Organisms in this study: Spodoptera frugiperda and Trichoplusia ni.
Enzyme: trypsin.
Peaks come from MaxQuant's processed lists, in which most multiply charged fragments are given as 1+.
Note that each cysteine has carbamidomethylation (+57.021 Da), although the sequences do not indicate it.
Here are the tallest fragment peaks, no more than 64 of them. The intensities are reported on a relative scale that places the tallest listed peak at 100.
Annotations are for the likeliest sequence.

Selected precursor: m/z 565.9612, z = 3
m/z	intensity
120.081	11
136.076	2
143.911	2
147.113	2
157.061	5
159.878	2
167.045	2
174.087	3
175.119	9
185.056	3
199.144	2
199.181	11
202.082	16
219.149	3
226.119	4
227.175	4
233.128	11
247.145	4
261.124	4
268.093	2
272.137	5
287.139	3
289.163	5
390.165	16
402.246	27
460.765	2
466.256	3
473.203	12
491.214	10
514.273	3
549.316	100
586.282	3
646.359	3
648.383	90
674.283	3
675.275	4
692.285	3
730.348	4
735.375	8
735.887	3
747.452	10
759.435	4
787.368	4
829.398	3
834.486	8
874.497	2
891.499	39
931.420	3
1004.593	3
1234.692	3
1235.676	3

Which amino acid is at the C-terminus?
Arginine (R).

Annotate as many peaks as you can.
* 175.119 = y_1
* 289.163 = y_2
* 402.246 = y_3
* 549.316 = y_4
* 648.383 = y_5
* 747.452 = y_6
* 834.486 = y_7
* 891.499 = y_8
* 1004.593 = y_9
* 1234.692 = y_11
* 202.082 = b_2
* 692.285 = b_6
* 272.137 = y_2-NH3
* 185.056 = b_2-NH3
* 674.283 = b_6-H2O
* 787.368 = b_7-H2O
* 931.420 = b_9-H2O
* 174.087 = a_2
* 199.144 = VV internal
* 219.149 = VF-CO internal
* 233.128 = PY-CO internal
* 247.145 = VF internal
* 261.124 = PY internal
* 390.165 = PYE internal
* 491.214 = PYET internal
* 120.081 = imm. F
* 136.076 = imm. Y

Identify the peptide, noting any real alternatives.
SNPYETIGSVVFLNR
Confidence: 99%